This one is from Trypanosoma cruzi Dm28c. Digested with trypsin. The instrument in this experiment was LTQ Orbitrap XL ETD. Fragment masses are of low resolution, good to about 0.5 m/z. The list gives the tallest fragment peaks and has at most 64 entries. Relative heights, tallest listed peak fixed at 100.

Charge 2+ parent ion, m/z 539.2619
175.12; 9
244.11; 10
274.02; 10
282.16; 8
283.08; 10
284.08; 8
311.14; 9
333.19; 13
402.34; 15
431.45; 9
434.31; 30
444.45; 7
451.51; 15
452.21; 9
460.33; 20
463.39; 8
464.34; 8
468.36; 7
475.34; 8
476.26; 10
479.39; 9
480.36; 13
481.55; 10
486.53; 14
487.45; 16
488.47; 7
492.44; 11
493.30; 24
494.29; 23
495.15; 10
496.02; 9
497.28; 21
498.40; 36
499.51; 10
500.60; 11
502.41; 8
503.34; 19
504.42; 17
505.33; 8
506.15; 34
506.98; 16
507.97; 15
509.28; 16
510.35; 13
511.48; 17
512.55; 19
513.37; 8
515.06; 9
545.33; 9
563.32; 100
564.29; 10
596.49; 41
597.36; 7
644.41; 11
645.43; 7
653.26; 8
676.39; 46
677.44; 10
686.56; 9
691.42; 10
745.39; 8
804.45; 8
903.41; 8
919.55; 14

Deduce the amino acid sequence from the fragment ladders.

The neutral mass is 1076.509 Da for the 2+ precursor at m/z 539.2619.

Beginning at water plus a proton (19.018), read the y ions from the C-terminus:
y1 175.12: +156.10 = R
y3 333.19: +158.07 = a gap (could be A + S, or G + T, in either order)
y4 434.31: +101.12 = T
y5 563.32: +129.01 = E
y6 676.39: +113.07 = L/I
y7 804.45: +128.06 = K/Q
y8 919.55: +115.10 = D
From the last y ion up to MH+: 157.97 = a gap (could be A + S, or G + T, in either order)

b series read N-terminus first; origin at a proton (1.007):
b(n) 274.02: +273.01 = a gap (could be C(+57.02) + L/I, or S + W, in either order)
b(n) 402.34: +128.32 = K/Q
b(n) 644.41: +242.07 = a gap (could be E + L/I, or K/Q + N, in either order)
b(n) 745.39: +100.98 = T
b(n) 903.41: +158.02 = a gap (could be A + S, or G + T, in either order)
Delta (MH+ - H2O - last b): 156.10 = R

Result: <gap 157.97>D(K/Q)LET<gap 158.02>R, incomplete where a mass is shown. Mass does not tell L from I, so L stands for either.

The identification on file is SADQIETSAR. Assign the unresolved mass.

- SA: calculated 158.069, observed 157.97
- SA: calculated 158.069, observed 158.02
The whole peptide comes to 1076.510 Da, against 1076.509 measured.

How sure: 99%
Peak labels:
175.12 → y1
333.19 → y3
434.31 → y4
563.32 → y5
282.16 → y5++
676.39 → y6
804.45 → y7
919.55 → y8
460.33 → y8++
274.02 → b3
402.34 → b4
644.41 → b6
745.39 → b7
903.41 → b9
545.33 → y5-H2O
497.28 → b5-H2O
564.29 → y5 iso1
677.44 → y6 iso1